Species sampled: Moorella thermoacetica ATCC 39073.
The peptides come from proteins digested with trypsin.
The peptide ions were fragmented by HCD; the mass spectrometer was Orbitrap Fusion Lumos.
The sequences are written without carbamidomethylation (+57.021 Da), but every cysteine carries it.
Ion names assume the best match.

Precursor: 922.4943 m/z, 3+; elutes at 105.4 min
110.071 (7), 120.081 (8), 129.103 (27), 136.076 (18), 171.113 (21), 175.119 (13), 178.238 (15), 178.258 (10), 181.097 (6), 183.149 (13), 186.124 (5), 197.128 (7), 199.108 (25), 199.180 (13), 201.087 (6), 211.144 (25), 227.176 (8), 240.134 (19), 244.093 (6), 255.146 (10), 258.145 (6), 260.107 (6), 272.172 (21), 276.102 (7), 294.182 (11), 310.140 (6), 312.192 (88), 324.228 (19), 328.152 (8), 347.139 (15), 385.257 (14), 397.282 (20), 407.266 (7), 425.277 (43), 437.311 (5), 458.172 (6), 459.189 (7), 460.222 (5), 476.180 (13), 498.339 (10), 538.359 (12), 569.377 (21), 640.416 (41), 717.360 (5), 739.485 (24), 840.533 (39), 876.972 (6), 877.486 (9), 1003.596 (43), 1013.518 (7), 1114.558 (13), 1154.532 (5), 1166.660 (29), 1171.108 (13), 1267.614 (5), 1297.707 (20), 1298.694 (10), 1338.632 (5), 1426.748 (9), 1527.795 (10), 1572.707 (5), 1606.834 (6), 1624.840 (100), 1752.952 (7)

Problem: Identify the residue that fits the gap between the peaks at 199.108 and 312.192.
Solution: The residue matching the gap of 113.084 is leucine or isoleucine (L/I), residue mass 113.084.

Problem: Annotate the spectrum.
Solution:
175.119	y1
272.172	y2
385.257	y3
498.339	y4
569.377	y5
640.416	y6
739.485	y7
840.533	y8
1003.596	y9
1166.660	y10
1297.707	y11
1426.748	y12
1527.795	y13
1624.840	y14
1752.952	y15
876.972	y15^2
1114.558	y20^2
1171.108	y21^2
199.108	b2
312.192	b3
425.277	b4
538.359	b5
255.146	y2-NH3
1606.834	y14-H2O
181.097	b2-H2O
294.182	b3-H2O
407.266	b4-H2O
171.113	a2
397.282	a4
183.149	int PL-CO
199.180	int LI-CO
201.087	int AE
211.144	int PL
227.176	int LI
240.134	int EK-H2O
258.145	int EK
260.107	int GMA
276.102	int SGM
310.140	int PTE-H2O
324.228	int PLI
328.152	int PTE
347.139	int SGMA
437.311	int PLII
458.172	int MYY
459.189	int PTEM
460.222	int MAEK
136.076	imm. Y

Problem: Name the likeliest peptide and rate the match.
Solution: TPLIISGMAEKPTEMYYTVAAIIPR
How sure: 99%
Next best: none found

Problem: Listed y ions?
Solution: y1, y2, y3, y4, y5, y6, y7, y8, y9, y10, y11, y12, y13, y14, y15, y20 and y21.

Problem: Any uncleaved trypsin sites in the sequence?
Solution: None present.